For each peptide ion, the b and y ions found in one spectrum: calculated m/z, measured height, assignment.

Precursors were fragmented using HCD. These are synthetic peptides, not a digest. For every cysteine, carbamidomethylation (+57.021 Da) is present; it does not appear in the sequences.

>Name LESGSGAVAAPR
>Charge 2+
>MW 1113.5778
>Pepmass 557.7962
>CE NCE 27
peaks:
1001.501[6] y11
872.458[100] y10
785.426[19] y9
772.384[2] b9
728.405[12] y8
701.346[2] b8
641.373[24] y7
602.278[3] b7
584.352[9] y6
513.314[21] y5
501.254[4] y11 2+
474.219[2] b5
436.733[5] y10 2+
414.246[28] y4
387.187[2] b4
343.209[14] y3
330.166[9] b3
272.172[13] y2
243.134[65] b2
175.119[1] y1

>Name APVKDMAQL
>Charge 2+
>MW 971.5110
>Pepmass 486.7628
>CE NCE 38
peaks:
841.424[13] b8
804.428[11] y7
713.365[55] b7
705.360[16] y6
642.328[73] b6
511.287[39] b5
396.261[14] b4
353.184[6] y6 2+
321.668[15] b6 2+
268.166[18] b3
260.160[10] y2
256.147[3] b5 2+
169.097[68] b2
132.102[100] y1

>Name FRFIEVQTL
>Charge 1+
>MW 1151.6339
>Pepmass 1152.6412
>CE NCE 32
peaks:
1021.547[23] b8
920.499[27] b7
792.440[22] b6
693.372[100] b5
564.329[9] b4
460.277[3] y4
451.245[11] b3
361.208[9] y3
304.177[32] b2
132.102[4] y1

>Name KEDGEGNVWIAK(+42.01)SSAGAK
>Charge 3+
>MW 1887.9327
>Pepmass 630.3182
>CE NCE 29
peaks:
1199.569[3] b11
1128.532[7] b10
1060.579[14] y10
1015.448[36] b9
874.499[54] y9
829.369[73] b8
761.415[100] y8
730.300[21] b7
690.378[32] y7
616.257[3] b6
564.770[1] b10 2+
559.236[5] b5
530.793[4] y10 2+
520.273[36] y6
508.228[11] b9 2+
437.753[8] y9 2+
433.241[10] y5
415.188[3] b8 2+
381.211[10] y8 2+
373.172[1] b3
365.654[3] b7 2+
346.208[5] y4
345.693[4] y7 2+
275.171[6] y3
258.145[1] b2
218.150[1] y2
187.090[10] b3 2+
147.113[5] y1

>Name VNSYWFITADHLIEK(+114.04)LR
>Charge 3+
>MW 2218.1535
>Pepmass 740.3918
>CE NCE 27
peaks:
1422.806[4] y11
1309.722[7] y10
1208.675[4] y9
1137.637[5] y8
1060.550[30] y16 2+
1022.611[7] y7
1003.528[99] y15 2+
960.012[35] y14 2+
885.552[5] y6
878.481[100] y13 2+
785.441[71] y12 2+
772.468[9] y5
711.907[27] y11 2+
659.383[5] y4
655.365[19] y10 2+
650.293[2] b5
604.841[7] y9 2+
530.341[3] y3
511.809[3] y7 2+
464.214[2] b4
301.151[15] b3
288.203[3] y2
214.119[30] b2
175.119[5] y1

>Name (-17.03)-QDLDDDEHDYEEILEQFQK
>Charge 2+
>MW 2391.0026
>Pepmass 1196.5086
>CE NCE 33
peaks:
1970.777[9] b16
1842.719[18] b15
1713.676[26] b14
1600.592[56] b13
1578.743[15] y12
1487.508[100] b12
1441.685[28] y11
1358.465[48] b11
1326.658[28] y10
1229.423[35] b10
1163.594[21] y9
1083.479[13] y17 2+
1066.360[59] b9
1034.552[17] y8
1026.937[6] y16 2+
969.424[14] y15 2+
951.333[30] b8
911.910[18] y14 2+
905.509[20] y7
854.397[6] y13 2+
792.425[47] y6
789.875[32] y12 2+
744.258[8] b12 2+
685.231[8] b6
679.736[5] b11 2+
679.341[41] y5
570.204[13] b5
550.298[41] y4
455.177[6] b4
422.240[59] y3
340.150[8] b3
275.171[27] y2
147.113[20] y1

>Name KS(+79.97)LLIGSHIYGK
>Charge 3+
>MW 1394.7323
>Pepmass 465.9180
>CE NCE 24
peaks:
987.562[8] y9
916.465[6] b8
874.478[43] y8
779.406[6] b7
761.394[100] y7
704.373[15] y6
692.374[6] b6
634.326[34] y11 2+
625.321[19] b11 2+
617.341[22] y5
596.810[9] b10 2+
550.827[27] y10 2+
522.269[22] b4
515.278[17] b9 2+
494.285[31] y9 2+
480.282[65] y4
458.736[61] b8 2+
437.743[45] y8 2+
409.185[2] b3
381.201[44] y7 2+
367.198[64] y3
352.690[19] y6 2+
309.174[46] y5 2+
296.101[9] b2
204.134[28] y2
147.113[21] y1

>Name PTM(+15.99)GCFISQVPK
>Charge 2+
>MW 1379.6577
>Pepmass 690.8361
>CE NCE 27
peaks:
1283.612[4] y11
1182.565[15] y10
1137.507[27] b10
1038.438[11] b9
1035.529[24] y9
978.508[7] y8
910.380[3] b8
823.348[14] b7
818.477[11] y7
710.264[8] b6
671.409[9] y6
642.310[19] y11 2+
591.786[12] y10 2+
563.195[6] b5
558.325[22] y5
471.293[3] y4
403.165[3] b4
346.143[9] b3
343.234[10] y3
244.166[100] y2
199.108[13] b2
147.113[4] y1

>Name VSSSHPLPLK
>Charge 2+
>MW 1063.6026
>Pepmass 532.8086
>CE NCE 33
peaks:
965.541[55] y9
918.504[18] b9
878.509[43] y8
805.420[7] b8
791.477[16] y7
708.367[46] b7
704.445[13] y6
595.283[9] b6
567.386[89] y5
498.231[32] b5
483.274[56] y9 2+
470.334[10] y4
439.758[17] y8 2+
403.214[4] b8 2+
396.242[6] y7 2+
357.250[100] y3
354.687[7] b7 2+
352.726[12] y6 2+
260.197[15] y2
187.108[23] b2
147.113[70] y1

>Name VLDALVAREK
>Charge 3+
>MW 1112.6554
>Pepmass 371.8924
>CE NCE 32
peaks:
901.510[21] y8
786.483[24] y7
715.446[39] y6
602.362[100] y5
507.801[2] y9 2+
503.294[72] y4
451.259[6] y8 2+
432.257[8] y3
399.224[3] b4
393.745[6] y7 2+
358.227[9] y6 2+
328.187[3] b3
301.685[7] y5 2+
276.155[2] y2
213.160[8] b2
147.113[3] y1

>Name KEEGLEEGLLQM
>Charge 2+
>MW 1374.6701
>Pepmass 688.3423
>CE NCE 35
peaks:
1226.626[3] b11
1098.568[35] b10
985.484[100] b9
872.400[65] b8
815.378[15] b7
686.336[22] b6
557.293[26] b5
493.245[3] b9 2+
444.209[6] b4
436.703[4] b8 2+
408.193[7] b7 2+
391.201[8] y3
387.187[10] b3
278.117[41] y2
258.145[12] b2
150.058[50] y1